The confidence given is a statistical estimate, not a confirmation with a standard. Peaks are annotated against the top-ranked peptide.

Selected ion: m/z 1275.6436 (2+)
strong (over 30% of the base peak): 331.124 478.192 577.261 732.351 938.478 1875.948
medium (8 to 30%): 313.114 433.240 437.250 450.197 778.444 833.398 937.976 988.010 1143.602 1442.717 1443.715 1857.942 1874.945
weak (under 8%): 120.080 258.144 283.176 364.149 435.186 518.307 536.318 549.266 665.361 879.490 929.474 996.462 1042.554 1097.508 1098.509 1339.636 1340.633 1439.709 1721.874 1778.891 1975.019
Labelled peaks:
- 433.24: y(4)
- 732.35: y(7) +PSD
- 833.40: y(8) +T
- 996.46: y(9) +Y
- 1097.51: y(10) +T
- 1339.64: y(12) +EI
- 1874.95: y(18)
- 937.98: y(18)++
- 331.12: b(3) +[Carbamyl]-ATD
- 478.19: b(4) +F
- 577.26: b(5) +V
- 258.14: y(2)-NH3
- 313.11: b(3)-H2O
- 450.20: a(4)
- 549.27: a(5)
- 283.18: internal PGK
- 364.15: internal TDF
- 437.25: internal PGPGK
- 536.32: internal PGPGKV
- 120.08: imm F
- 1098.51: y(10) iso1
- 1340.63: y(12) iso1
- 1875.95: y(18) iso1
Plausible peptides:
#1 [Carbamyl]-ATDFVVPGPGKVEITYTPSDGTQK 90%
Mods: carbamylation on the N-terminus
Chemical formula: C113H176N28O39
Calculated mass: 2549.2649 Da
Mass error: +3.0 ppm
Intensity explained: 73%
Observed mass: 2549.273 Da

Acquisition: The biological source of the sample is Homo sapiens. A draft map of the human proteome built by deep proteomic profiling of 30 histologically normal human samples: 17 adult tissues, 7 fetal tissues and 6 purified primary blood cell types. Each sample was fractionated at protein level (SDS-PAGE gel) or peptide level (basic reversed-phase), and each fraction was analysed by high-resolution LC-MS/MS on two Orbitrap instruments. Conditions of this sample: clinical group: histologically normal; time: fetal; material: testis; extract: basic reversed-phase peptide fractionation; method: basic reversed-phase fractionation, LTQ Orbitrap Elite; fraction: 09. The sample was digested using trypsin. Frag. method: HCD.